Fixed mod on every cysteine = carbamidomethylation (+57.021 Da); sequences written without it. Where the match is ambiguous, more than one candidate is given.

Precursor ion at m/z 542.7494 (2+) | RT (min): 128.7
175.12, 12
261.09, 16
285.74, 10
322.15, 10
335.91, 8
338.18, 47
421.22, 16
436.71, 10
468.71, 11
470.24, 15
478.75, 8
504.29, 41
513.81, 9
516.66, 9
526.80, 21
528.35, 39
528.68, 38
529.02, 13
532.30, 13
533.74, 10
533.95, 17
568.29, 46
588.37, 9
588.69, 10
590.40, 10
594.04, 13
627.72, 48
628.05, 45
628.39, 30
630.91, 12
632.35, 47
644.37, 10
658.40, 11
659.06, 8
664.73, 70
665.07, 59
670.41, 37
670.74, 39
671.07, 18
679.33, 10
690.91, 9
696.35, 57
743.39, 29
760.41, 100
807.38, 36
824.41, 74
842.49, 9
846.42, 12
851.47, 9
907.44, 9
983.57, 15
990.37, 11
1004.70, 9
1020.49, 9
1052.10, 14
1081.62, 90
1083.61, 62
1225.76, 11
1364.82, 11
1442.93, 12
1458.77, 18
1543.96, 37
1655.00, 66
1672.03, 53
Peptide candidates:
1. (+42.01)-AM(+15.99)QQFVM(+15.99)R - 0.99
Calculated mass: 1083.4841 Da | Precursor error: +0.1 ppm | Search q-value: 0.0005 | Source protein: mannan endo-1,4-beta-mannosidase (LOC112283376, A0A2K1KH89) | Position in protein: 2-9 | Observed mass: 1083.484 Da
Fragment annotation: y1 175.12, y2 322.15, y3 421.22, y4 568.29, y5 696.35, y6 824.41, b2 261.09, y4-CH4SO 504.29, y5-CH4SO 632.35, y5-NH3 679.33, y6-CH4SO 760.41, y6-NH3 807.38, y7-CH4SO 907.44, precursor-H2O++ 533.74

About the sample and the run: The analysed material came from Physcomitrium patens. The proteins underwent trypsin digestion. For these measurements the instrument was LTQ Orbitrap Velos.